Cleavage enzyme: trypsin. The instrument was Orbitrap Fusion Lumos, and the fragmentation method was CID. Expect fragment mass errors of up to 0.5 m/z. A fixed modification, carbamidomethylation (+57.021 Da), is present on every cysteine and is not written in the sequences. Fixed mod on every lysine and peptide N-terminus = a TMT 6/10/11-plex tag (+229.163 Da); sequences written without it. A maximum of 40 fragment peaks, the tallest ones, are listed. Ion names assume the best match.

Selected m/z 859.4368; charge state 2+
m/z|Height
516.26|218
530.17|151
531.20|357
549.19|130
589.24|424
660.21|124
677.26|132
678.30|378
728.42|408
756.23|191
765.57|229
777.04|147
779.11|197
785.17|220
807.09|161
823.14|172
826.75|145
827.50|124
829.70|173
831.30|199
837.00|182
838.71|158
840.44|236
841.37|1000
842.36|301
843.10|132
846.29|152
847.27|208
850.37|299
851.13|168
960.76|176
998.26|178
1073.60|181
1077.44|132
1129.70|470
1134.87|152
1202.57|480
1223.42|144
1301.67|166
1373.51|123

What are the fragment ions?
1202.57: b8
1129.70: y9
589.24: b3
850.37: p-H2O(2+)
516.26: y4
831.30: b5
1073.60: b7
1301.67: b9
1373.51: y11

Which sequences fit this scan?
* DEDLEELEVLER [99%]

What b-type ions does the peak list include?
b3, b5, b7, b8 and b9.

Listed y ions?
y4, y9 and y11.